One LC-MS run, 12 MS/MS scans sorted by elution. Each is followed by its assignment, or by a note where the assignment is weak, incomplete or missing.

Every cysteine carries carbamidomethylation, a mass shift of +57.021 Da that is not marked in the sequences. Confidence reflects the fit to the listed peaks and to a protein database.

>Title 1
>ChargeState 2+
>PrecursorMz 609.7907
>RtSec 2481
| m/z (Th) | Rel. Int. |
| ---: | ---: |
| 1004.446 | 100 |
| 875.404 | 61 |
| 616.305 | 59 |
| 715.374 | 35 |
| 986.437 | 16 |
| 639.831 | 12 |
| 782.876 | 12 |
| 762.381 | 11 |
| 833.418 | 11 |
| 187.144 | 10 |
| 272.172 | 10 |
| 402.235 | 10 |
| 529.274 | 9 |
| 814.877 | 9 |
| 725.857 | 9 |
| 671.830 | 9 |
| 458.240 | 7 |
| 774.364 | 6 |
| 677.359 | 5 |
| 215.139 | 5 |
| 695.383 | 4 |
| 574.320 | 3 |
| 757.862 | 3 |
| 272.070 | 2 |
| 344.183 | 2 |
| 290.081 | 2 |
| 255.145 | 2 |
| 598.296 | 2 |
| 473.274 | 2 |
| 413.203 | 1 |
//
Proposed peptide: TLECVSAGEPR [99%]
Protein: Basement membrane-specific heparan sulfate proteoglycan core protein (HSPG2, P98160) | Measured neutral mass: 1217.567 Da
Peak labels:
y9 1004.446
y8 875.404
y6 616.305
y7 715.374
y9-H2O 986.437
a2 187.144
y2 272.172
y5 529.274
y4 458.240
b2 215.139
EC-H2O internal 272.070
b3 344.183
EC internal 290.081
y2-NH3 255.145
y6-H2O 598.296

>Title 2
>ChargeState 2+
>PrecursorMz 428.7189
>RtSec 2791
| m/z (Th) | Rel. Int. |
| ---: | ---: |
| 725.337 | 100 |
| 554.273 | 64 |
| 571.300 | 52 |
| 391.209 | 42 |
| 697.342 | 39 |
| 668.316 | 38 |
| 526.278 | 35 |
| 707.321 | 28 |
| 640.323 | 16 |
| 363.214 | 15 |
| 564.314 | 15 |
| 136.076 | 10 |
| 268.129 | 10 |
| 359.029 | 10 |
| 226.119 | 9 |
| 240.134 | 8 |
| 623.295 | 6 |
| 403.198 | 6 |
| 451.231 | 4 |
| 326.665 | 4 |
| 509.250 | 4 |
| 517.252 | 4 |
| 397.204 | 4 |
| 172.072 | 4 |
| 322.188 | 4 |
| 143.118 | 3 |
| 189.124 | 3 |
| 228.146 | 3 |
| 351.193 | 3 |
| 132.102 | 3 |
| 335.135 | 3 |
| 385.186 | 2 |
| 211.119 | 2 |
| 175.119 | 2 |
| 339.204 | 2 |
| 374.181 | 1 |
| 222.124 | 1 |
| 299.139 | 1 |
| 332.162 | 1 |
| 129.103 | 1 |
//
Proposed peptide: RAYYNGI [95%]
Protein: Biglycan (BGN, P21810) | Measured neutral mass: 855.423 Da
Peak labels:
b6 725.337
b4 554.273
b3 391.209
a6 697.342
b5 668.316
a4 526.278
b6-H2O 707.321
a5 640.323
a3 363.214
imm. Y 136.076
NG internal 172.072
y2 189.124
b2 228.146
y1 132.102
YNG internal 335.135
b2-NH3 211.119
b3-NH3 374.181

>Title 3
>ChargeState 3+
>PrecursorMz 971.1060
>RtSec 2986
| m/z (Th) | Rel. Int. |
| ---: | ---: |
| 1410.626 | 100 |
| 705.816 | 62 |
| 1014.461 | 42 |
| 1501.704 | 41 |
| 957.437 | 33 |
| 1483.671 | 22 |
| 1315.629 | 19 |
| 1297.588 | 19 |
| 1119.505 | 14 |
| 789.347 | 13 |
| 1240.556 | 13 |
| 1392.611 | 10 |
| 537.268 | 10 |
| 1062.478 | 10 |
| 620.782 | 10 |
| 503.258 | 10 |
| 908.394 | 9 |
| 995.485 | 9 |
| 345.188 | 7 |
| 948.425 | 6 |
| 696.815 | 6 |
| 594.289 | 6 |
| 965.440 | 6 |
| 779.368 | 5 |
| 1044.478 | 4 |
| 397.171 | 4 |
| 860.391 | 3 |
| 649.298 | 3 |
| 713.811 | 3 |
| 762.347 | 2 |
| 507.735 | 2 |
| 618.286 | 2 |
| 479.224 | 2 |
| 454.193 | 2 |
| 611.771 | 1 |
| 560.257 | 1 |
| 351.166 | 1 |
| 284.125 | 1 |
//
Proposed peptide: GP(+15.99)P(+15.99)GPVGPP(+15.99)GSNGPVGEP(+15.99)GPEGPAGNDGTP(+15.99)GR [70%]; or something unlisted [30%]
Measured neutral mass: 2910.296 Da
Peak labels:
y15 1410.626
y15^2 705.816
y11 1014.461
b17 1501.704
y10 957.437
b17-H2O 1483.671
b15 1315.629
y14 1297.588
b13 1119.505
y8 789.347
y13 1240.556
y15-H2O 1392.611
b6 537.268
b12 1062.478
y13^2 620.782
y5 503.258
y3 345.188
y15-H2O^2 696.815
b7 594.289
precursor-NH3^3 965.440
b12-H2O 1044.478
EP(+15.99)GP internal 397.171
y9 860.391
y14^2 649.298
y11^2 507.735
y6 618.286
y10^2 479.224
P(+15.99)GPEG internal 454.193
y13-H2O^2 611.771
b3 284.125

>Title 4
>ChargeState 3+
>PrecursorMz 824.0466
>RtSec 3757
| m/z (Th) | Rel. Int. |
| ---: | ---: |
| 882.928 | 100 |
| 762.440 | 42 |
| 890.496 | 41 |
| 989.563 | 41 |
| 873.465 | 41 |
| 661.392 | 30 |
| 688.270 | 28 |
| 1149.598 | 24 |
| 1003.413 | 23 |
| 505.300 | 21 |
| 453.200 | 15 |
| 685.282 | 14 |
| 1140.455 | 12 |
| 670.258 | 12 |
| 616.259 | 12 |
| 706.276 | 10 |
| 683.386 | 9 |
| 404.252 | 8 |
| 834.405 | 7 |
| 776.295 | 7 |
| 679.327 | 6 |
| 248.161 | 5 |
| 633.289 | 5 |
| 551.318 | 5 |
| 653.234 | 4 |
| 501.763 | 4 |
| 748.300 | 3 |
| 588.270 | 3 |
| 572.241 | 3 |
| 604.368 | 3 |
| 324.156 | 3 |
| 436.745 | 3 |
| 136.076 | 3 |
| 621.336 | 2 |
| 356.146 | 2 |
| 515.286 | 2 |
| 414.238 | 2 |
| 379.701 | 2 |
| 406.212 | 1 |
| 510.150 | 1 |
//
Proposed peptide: ATNTCGTPPEEYCVQTGVTGVTK [99%]
Protein: Laminin subunit gamma-1 (LAMC1, P11047) | Measured neutral mass: 2469.118 Da
Peak labels:
y16^2 882.928
y8 762.440
y9 890.496
y10 989.563
y9-NH3 873.465
y7 661.392
b7-H2O 688.270
y11 1149.598
y5 505.300
PPEE internal 453.200
b11-H2O 1140.455
PPEEY internal 616.259
y4 404.252
y15^2 834.405
PPEEYC internal 776.295
y2 248.161
y6 604.368
PPE internal 324.156
y9-H2O^2 436.745
imm. Y 136.076
PEE internal 356.146

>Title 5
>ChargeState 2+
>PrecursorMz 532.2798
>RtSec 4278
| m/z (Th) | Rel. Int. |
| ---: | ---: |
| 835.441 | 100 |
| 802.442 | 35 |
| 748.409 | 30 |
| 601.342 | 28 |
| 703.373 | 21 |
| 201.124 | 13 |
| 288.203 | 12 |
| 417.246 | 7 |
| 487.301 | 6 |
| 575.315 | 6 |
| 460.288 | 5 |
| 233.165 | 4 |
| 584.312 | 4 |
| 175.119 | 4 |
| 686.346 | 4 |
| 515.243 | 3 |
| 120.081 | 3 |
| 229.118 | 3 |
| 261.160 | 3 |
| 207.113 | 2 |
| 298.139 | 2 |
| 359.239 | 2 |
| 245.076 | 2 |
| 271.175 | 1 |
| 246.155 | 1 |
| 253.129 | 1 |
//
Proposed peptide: DLSFNQIAR [99%]
Protein: Lumican (LUM, P51884) | Measured neutral mass: 1062.545 Da
Peak labels:
y7 835.441
y6 748.409
y5 601.342
a2 201.124
y4 487.301
y5-NH3 584.312
y1 175.119
imm. F 120.081
b2 229.118
b3-H2O 298.139
y3 359.239
y2 246.155

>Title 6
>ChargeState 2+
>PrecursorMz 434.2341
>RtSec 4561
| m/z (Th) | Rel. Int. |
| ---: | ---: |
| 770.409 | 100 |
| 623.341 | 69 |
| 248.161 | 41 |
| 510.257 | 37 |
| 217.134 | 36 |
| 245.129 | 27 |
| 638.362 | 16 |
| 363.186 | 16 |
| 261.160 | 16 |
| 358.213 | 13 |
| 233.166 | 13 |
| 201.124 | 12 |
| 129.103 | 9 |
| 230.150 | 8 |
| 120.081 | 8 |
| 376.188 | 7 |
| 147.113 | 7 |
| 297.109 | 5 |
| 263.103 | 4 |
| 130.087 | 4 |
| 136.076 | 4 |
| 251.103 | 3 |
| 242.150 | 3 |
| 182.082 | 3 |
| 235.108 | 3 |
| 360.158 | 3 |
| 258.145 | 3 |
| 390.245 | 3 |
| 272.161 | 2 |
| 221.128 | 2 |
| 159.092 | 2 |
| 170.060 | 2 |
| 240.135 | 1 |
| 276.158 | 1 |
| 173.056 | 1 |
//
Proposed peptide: PFLFDTK [90%]
Measured neutral mass: 866.454 Da
Peak labels:
y6 770.409
y5 623.341
y2 248.161
y4 510.257
a2 217.134
b2 245.129
y3 363.186
FL internal 261.160
b3 358.213
FL-CO internal 233.166
y1-H2O 129.103
y2-H2O 230.150
imm. F 120.081
LFD internal 376.188
y1 147.113
FD internal 263.103
y1-NH3 130.087
FD-CO internal 235.108

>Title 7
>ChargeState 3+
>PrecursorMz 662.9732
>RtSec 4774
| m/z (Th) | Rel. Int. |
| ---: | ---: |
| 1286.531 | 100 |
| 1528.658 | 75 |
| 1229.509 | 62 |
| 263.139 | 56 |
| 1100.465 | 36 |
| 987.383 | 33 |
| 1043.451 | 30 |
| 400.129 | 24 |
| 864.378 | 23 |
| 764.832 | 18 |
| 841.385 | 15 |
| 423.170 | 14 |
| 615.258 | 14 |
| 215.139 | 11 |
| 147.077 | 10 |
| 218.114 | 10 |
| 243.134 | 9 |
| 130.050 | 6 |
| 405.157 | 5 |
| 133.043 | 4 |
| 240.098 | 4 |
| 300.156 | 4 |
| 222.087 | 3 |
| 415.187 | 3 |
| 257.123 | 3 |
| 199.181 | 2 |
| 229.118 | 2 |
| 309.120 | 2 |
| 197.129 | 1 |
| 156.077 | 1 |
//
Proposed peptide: LEGDASDFHEQIADLQAQ [90%]
Protein: Myosin-11 (MYH11, P35749) | Measured neutral mass: 1985.898 Da
Peak labels:
b14 1528.658
b11 1229.509
y16-NH3^2 864.378
b14^2 764.832
b11^2 615.258
a2 215.139
y1 147.077
y2 218.114
b2 243.134
y1-NH3 130.050
b3 300.156
b4 415.187
DL internal 229.118

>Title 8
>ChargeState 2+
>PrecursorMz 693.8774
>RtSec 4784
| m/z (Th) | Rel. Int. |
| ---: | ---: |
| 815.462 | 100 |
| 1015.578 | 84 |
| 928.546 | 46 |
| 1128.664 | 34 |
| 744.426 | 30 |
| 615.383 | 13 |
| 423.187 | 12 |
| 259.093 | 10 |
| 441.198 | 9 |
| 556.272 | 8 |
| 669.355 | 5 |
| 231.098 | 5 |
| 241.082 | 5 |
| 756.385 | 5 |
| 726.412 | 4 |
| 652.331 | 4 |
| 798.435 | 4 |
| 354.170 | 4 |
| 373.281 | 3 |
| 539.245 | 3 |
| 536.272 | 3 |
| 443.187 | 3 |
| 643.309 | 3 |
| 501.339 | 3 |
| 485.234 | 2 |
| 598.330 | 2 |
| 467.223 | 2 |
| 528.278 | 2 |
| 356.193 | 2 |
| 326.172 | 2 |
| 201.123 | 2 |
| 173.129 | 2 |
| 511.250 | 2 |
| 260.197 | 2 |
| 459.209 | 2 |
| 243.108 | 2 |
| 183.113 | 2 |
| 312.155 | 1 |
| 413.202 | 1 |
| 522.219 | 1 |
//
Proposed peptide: EELSLAENQLLK [99%]
Protein: Mimecan (OGN, P20774) | Measured neutral mass: 1385.740 Da
Peak labels:
y7 815.462
y9 1015.578
y8 928.546
y10 1128.664
y6 744.426
y5 615.383
b2 259.093
b4-H2O 441.198
a2 231.098
b2-H2O 241.082
y6-H2O 726.412
y7-NH3 798.435
b3-H2O 354.170
y3 373.281
AENQ internal 443.187
y4 501.339
ENQL internal 485.234
NQL internal 356.193
LS internal 201.123
LS-CO internal 173.129
y2 260.197
b4 459.209
NQ internal 243.108
LS-H2O internal 183.113

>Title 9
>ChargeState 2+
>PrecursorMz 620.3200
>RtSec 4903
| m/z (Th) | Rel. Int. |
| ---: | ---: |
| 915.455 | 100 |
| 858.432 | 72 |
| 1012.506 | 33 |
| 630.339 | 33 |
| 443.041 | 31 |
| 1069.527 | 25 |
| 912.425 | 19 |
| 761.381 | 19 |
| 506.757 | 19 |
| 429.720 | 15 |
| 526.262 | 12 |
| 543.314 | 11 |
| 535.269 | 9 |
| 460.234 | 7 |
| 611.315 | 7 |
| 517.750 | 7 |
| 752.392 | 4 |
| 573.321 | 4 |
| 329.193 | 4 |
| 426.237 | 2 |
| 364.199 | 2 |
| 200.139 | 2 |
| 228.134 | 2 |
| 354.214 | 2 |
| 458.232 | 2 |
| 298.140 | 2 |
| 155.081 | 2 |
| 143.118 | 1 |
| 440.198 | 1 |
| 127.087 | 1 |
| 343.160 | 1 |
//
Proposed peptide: GLGPGPMGLMGPR [99%]
Protein: Collagen alpha-2(I) chain (COL1A2, P08123) | Measured neutral mass: 1238.625 Da
Peak labels:
y9 915.455
y8 858.432
y10 1012.506
y6 630.339
y11 1069.527
y7 761.381
y10^2 506.757
y8^2 429.720
y11^2 535.269
y4 460.234
precursor-H2O^2 611.315
y5 573.321
y3 329.193
b5-H2O 364.199
a3 200.139
b3 228.134
y9^2 458.232
GP internal 155.081
a2 143.118
PGPMG internal 440.198
GP-CO internal 127.087

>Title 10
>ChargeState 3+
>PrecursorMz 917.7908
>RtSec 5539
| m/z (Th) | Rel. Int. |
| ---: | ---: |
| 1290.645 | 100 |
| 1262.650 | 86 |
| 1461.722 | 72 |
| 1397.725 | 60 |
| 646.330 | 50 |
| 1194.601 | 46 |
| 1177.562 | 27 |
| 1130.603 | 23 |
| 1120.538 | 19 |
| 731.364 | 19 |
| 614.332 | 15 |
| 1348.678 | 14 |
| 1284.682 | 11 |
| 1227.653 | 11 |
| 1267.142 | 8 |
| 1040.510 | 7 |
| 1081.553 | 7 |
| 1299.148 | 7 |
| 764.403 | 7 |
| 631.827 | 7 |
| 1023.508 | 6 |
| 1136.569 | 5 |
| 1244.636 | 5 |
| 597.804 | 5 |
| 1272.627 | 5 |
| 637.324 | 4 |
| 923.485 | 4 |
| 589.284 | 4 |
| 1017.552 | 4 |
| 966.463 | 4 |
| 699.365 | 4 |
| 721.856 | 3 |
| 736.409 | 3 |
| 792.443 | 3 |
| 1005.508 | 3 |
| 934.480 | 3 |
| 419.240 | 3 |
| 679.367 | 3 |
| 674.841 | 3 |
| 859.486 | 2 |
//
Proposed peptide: GPP(+15.99)GRP(+15.99)GLP(+15.99)GADGLP(+15.99)GPP(+15.99)GTMLM(+15.99)LPFR [65%]; or something unlisted [35%]
Measured neutral mass: 2750.351 Da
Peak labels:
b14 1290.645
a14 1262.650
y13 1461.722
y13-CH4SO 1397.725
y11^2 646.330
y10 1194.601
b13 1177.562
y10-CH4SO 1130.603
b12 1120.538
y13^2 731.364
y11-CH4SO^2 614.332
y12 1348.678
y12-CH4SO 1284.682
y11-CH4SO 1227.653
y25-CH4SO^2 1267.142
y9 1081.553
y25^2 1299.148
b8 764.403
y10^2 597.804
b14-H2O 1272.627
y7 923.485
b13^2 589.284
y9-CH4SO 1017.552
y13-CH4SO^2 699.365
b16-H2O^2 721.856
a8 736.409
y6 792.443
b11 1005.508
b10 934.480
y3 419.240
y12^2 674.841
y7-CH4SO 859.486

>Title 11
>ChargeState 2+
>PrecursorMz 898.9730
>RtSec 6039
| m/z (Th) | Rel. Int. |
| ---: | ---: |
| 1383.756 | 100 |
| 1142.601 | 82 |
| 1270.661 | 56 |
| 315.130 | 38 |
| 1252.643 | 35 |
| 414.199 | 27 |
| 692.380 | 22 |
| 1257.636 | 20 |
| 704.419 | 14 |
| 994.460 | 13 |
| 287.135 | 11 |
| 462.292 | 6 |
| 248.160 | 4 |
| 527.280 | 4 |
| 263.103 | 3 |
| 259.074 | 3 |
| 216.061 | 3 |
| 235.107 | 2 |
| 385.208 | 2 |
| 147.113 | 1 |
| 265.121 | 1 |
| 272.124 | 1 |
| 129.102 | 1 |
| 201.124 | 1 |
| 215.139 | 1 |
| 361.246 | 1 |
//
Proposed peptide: (+43.01)-GDVVLQSDHVIETLTK [85%]; or something unlisted [15%]
Protein: Unconventional myosin-Ic (MYO1C, O00159) | Measured neutral mass: 1795.931 Da
Peak labels:
y12 1383.756
y10 1142.601
y11 1270.661
b3 315.130
y11-H2O 1252.643
b4 414.199
y12^2 692.380
y6 704.419
b9 994.460
a3 287.135
y4 462.292
y2 248.160
b5 527.280
b2 216.061
y1 147.113
y1-H2O 129.102
TL internal 215.139
y3 361.246

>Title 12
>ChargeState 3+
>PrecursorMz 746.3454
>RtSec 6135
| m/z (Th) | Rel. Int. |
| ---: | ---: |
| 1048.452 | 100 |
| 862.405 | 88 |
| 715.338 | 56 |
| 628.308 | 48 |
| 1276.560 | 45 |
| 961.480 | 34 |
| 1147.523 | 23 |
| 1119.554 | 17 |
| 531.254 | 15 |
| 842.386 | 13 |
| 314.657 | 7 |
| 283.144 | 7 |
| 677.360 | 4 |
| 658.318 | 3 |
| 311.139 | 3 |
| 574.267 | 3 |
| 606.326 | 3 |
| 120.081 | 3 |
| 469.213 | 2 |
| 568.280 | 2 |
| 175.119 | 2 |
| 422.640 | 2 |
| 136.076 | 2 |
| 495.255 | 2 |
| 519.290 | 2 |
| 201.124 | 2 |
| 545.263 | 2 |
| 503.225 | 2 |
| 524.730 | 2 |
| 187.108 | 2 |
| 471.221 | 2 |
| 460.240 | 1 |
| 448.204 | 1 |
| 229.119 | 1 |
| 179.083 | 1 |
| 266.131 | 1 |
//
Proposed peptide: (+43.01)-YGGLHFSDQVEVFSPPGSDR [30%]; or something unlisted [70%]
Measured neutral mass: 2236.014 Da
Peak labels:
b9 1048.452
y8 862.405
y7 715.338
y6 628.308
b11 1276.560
y9 961.480
b10 1147.523
y5 531.254
y6^2 314.657
b10^2 574.267
imm. F 120.081
y1 175.119
imm. Y 136.076
VE-CO internal 201.124
b9^2 524.730
VE internal 229.119
a1 179.083
y5^2 266.131

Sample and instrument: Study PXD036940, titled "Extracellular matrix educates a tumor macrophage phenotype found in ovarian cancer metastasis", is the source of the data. Sample species: Homo sapiens. The study asks whether the tumor extracellular matrix directly educates tumor-associated macrophage phenotypes in ovarian cancer omental metastasis. Patient metastatic tissues were decellularized, and their ECM composition was profiled by ECM-focused proteomics; these profiles were grouped into ECM composition groups and related to disease score and immune cell counts. Monocytes were then cultured on the decellularized tissues. Decellularized tissue sections; ECM enriched, solubilized in 8 M urea, reduced, alkylated, Lys-C and trypsin digested; label-free nanoUPLC-MS/MS (Orbitrap), Mascot search. Sample conditions: clinical group: ovarian cancer metastasis; extract: ECM enrichment, urea solubilization, trypsin digest. Cleavage enzyme: trypsin. Source instrument: Q Exactive.